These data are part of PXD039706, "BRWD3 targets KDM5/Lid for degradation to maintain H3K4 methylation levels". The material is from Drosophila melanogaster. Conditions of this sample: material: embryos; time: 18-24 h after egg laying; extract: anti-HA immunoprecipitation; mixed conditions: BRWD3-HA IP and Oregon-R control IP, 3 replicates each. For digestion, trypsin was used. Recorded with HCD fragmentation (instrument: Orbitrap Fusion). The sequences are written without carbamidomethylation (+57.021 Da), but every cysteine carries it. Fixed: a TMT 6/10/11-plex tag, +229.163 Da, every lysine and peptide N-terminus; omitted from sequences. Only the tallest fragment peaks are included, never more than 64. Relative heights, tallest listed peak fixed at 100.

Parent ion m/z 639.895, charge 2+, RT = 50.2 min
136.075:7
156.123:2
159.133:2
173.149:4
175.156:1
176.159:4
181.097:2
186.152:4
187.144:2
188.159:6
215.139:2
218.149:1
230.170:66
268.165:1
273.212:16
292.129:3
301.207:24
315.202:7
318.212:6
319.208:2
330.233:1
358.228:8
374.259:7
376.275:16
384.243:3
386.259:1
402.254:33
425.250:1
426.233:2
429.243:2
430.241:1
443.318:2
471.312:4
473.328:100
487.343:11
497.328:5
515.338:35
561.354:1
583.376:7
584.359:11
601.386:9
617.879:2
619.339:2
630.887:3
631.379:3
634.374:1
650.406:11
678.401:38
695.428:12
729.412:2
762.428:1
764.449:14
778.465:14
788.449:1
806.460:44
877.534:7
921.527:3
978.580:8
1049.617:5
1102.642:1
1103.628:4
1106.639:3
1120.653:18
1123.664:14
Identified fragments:
  376.275 y1 +K
  473.328 y2 +P
  601.386 y3 +Q
  764.449 y4 +Y
  877.534 y5 +L
  978.580 y6 +T
  301.207 b1 +A
  402.254 b2 +T
  515.338 b3 +L
  678.401 b4 +Y
  806.460 b5 +Q
  583.376 y3-H2O
  584.359 y3-NH3
  384.243 b2-H2O
  497.328 b3-H2O
  788.449 b5-H2O
  273.212 a1
  374.259 a2
  487.343 a3
  650.406 a4
  778.465 a5
  630.887 precursor-H2O²⁺
  631.379 precursor-NH3²⁺
  187.144 int TL-CO
  215.139 int TL
  292.129 int YQ
  136.075 immonium Y
  230.170 intact tag
Sequences that fit:
1. ATLYQPK | 0.99
Modifications: only the fixed ones; Molecular formula: C54[13C]8H101N11[15N]2O15; Monoisotopic mass: 1277.7749 Da; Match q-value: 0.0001; Organism: Drosophila melanogaster; Measured neutral mass: 1277.775 Da; Residues whose order the peaks leave open: none